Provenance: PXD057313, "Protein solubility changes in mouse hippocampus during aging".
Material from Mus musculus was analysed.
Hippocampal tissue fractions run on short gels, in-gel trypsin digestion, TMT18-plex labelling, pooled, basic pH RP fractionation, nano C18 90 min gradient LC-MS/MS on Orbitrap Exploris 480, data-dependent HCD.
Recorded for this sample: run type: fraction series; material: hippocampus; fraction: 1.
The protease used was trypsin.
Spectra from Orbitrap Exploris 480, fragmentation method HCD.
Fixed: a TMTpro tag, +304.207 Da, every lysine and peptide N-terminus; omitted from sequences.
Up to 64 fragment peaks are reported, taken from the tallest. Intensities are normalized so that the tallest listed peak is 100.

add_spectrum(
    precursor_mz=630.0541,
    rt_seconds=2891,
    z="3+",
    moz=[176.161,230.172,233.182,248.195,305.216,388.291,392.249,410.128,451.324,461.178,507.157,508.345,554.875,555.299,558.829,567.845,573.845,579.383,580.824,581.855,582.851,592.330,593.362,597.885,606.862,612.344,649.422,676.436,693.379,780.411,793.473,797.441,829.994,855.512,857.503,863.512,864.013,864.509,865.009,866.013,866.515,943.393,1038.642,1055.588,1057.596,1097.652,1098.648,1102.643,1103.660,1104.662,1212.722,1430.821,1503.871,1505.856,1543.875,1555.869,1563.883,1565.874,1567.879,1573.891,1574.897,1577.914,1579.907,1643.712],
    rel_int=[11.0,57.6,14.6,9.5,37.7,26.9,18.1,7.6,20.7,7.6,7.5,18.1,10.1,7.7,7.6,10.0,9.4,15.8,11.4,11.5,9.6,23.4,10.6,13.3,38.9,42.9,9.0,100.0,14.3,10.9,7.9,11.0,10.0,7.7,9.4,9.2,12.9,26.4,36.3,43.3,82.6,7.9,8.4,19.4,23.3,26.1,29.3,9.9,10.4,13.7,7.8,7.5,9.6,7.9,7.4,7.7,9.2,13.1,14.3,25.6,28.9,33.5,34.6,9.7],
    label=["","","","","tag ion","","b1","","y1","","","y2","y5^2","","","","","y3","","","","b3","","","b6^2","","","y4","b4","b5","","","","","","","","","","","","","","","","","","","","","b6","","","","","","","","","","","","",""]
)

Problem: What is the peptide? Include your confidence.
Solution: SAETSKPAGK
Estimated confidence: secure

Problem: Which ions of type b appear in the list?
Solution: b1, b3, b4, b5 and b6.

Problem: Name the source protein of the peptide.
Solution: Myosin light chain kinase, smooth muscle (Mylk, Q6PDN3), residues 1078 to 1087.

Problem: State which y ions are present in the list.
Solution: y1, y2, y3, y4 and y5.

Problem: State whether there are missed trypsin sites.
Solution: It has none.